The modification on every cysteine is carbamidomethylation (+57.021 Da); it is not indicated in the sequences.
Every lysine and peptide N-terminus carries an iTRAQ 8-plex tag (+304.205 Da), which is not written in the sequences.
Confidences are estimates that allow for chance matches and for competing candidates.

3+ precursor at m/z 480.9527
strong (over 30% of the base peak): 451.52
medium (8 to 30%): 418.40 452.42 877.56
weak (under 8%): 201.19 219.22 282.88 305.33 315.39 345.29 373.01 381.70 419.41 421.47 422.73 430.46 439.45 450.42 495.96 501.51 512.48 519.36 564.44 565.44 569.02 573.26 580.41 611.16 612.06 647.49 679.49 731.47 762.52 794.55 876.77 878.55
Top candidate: LTQDDIK, 0.65 or LTNEDIK, 0.35
Different peptides fit this precursor.
Precursor neutral mass: 1439.836 Da
Identified fragments (best match):
451.52	y1
564.44	y2
282.88	y2(2+)
679.49	y3
794.55	y4
512.48	y6(2+)
418.40	b1
519.36	b2
647.49	b3
762.52	b4
877.56	b5
439.45	b5(2+)
495.96	b6(2+)
430.46	b5-18(2+)
419.41	b1 iso1
452.42	y1 iso1
565.44	y2 iso1
878.55	b5 iso1

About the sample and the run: Sample source (organism): Rattus rattus. Sample details: material: INS-1E insulinoma cells; strain: INS-1E. Digestion enzyme: trypsin. Recorded with CID fragmentation (instrument: LTQ Orbitrap Velos). Fragment m/z values are accurate only to about 0.5.